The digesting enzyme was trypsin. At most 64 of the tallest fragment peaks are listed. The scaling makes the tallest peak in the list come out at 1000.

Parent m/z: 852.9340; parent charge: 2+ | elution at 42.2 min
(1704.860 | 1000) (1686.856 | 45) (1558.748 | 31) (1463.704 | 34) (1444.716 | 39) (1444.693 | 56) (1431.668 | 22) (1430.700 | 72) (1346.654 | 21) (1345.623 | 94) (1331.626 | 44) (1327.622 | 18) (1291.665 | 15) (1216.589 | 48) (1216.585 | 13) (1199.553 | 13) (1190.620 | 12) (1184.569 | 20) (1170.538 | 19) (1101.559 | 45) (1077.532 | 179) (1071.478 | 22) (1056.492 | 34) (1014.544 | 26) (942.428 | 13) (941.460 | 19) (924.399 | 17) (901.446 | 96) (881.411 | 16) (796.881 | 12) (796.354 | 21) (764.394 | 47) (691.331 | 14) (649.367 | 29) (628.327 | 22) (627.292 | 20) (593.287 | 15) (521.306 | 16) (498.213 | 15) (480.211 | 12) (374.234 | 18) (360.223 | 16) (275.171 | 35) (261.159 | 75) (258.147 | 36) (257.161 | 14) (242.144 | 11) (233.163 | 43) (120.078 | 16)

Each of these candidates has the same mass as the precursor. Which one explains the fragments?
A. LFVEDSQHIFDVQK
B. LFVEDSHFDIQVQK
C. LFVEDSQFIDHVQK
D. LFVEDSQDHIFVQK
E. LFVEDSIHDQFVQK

Candidate E. Number of matched b and y ions: 13 for A, 13 for B, 13 for C, 16 for D and 20 for E.

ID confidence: almost certain
Fragment annotation: 120.078 (immonium F), 233.163 (a2), 257.161 (y2-H2O), 258.147 (y2-NH3), 261.159 (b2), 275.171 (y2), 360.223 (b3), 374.234 (y3), 521.306 (y4), 649.367 (y5), 691.331 (b6), 764.394 (y6), 901.446 (y7), 941.460 (b8), 1014.544 (y8), 1056.492 (b9), 1101.559 (y9), 1184.569 (b10), 1199.553 (y10-NH3), 1216.589 (y10), 1327.622 (y11-H2O), 1331.626 (b11), 1345.623 (y11), 1430.700 (b12), 1444.716 (y12), 1558.748 (b13), 1704.860 (precursor)